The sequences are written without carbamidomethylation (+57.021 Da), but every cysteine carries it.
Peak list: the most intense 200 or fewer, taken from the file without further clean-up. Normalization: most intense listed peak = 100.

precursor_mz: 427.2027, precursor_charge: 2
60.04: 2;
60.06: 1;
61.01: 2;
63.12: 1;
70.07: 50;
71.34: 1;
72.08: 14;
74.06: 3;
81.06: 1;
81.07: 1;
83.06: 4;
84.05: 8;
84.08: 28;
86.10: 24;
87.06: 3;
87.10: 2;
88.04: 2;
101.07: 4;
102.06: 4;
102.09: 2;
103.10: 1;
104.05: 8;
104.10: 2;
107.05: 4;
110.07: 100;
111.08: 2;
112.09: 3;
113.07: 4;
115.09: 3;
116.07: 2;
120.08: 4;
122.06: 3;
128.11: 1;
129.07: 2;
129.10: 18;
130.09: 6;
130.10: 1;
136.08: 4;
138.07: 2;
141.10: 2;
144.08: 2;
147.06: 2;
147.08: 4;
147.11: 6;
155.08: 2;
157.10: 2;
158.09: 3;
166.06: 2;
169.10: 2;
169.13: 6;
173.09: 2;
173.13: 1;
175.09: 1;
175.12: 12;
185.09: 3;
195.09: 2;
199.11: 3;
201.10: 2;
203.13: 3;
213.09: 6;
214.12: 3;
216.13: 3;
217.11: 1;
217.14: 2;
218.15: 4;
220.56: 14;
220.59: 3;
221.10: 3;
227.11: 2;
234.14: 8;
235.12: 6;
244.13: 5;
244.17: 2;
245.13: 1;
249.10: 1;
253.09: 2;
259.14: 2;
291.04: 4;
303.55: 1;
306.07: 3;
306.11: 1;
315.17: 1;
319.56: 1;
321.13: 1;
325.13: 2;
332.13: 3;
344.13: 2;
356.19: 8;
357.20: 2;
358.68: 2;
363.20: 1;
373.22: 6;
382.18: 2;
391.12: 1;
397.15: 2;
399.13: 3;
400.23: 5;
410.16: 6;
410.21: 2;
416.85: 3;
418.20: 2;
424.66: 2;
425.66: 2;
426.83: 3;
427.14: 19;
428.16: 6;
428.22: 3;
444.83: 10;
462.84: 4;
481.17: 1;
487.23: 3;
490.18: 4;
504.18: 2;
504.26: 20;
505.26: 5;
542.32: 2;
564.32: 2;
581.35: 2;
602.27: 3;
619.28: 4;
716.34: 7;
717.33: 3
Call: HPDMPTR, 0.99
Formula: C35H56N12O11S
Theoretical neutral mass: 852.3912 Da
Explained intensity: 43%
Cleavages seen: 5 of 6
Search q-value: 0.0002
Protein: T-complex protein 1 subunit zeta (CCT6, P39079)
Precursor neutral mass: 852.391 Da
Residues whose order the peaks leave open: P5-T6
Explained peaks: 175.12: y1, 373.22: y3, 504.26: y4, 619.28: y5, 716.34: y6, 358.68: y6++, 235.12: b2, 158.09: y1-NH3, 259.14: y2-NH3, 356.19: y3-NH3, 487.23: y4-NH3, 602.27: y5-NH3, 217.11: b2-H2O, 332.13: b3-H2O, 418.20: prec-H2O++, 185.09: PD-CO internal, 199.11: PT internal, 213.09: PD internal, 344.13: PDM internal, 70.07: imm. P, 74.06: imm. T, 88.04: imm. D, 104.05: imm. M, 110.07: imm. H, 112.09: imm. R-NH3, 111.08: imm. H isotope, 357.20: y3-NH3 isotope, 505.26: y4 isotope

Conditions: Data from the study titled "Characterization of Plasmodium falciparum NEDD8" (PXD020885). Origin (species): Saccharomyces cerevisiae. Sample conditions: strain: BY4741; material: anti-HA immunoprecipitate of cell lysate; genotype: rub1 deletion expressing HA-tagged P. falciparum NEDD8; treatment: anti-HA immunoprecipitation; medium: YPD; extract: in-gel tryptic digest. Digestion: trypsin. Setup: Q Exactive HF, HCD.